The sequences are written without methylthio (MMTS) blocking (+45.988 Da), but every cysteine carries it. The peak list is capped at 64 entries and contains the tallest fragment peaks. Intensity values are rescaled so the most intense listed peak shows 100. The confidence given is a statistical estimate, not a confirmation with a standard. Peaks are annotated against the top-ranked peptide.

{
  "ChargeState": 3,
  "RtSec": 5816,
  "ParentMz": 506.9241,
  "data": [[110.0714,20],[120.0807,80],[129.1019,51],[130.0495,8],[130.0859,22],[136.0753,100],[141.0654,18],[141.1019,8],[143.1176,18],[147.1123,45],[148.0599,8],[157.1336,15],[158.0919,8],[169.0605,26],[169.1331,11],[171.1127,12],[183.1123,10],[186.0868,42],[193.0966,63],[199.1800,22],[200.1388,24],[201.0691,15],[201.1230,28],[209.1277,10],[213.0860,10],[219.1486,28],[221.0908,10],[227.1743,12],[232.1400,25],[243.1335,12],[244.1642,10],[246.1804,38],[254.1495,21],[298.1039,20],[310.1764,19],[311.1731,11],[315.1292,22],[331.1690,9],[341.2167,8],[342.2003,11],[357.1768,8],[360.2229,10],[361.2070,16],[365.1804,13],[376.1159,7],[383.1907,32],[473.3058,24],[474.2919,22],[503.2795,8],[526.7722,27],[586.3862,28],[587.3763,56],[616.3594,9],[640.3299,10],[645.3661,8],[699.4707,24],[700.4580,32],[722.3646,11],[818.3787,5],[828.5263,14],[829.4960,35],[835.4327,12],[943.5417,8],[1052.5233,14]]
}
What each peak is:
- immonium H, 110.0714
- immonium F, 120.0807
- y(1)-H2O, 129.1019
- y(1)-NH3, 130.0859
- immonium Y, 136.0753
- y(1), 147.1123
- a(2), 193.0966
- b(2), 221.0908
- y(4)-H2O 2+, 243.1335
- internal IEN, 357.1768
- y(4), 503.2795
- y(9) 2+, 526.7722
- y(5), 616.3594
- y(12)-H2O 2+, 722.3646
- y(9), 1052.5233
Likeliest peptide: GYFVPDSHIENLK, good, 90%
Formula: C70H103N17O21
Calculated mass: 1517.7514 Da
Precursor mass error: -0.6 ppm
Matched intensity: 35%
Bonds covered: 5 of 12

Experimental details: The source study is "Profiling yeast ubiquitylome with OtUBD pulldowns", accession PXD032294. Source organism: Saccharomyces cerevisiae. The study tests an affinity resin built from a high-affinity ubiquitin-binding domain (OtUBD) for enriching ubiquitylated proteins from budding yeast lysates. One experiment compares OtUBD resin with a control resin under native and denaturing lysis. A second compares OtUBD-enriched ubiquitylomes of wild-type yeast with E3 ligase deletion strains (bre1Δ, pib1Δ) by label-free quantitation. Experimental condition: material: whole cell lysate, affinity pulldown eluate; medium: YPD; time: mid-exponential phase. For digestion, trypsin was used. Instrument for these spectra: Q Exactive.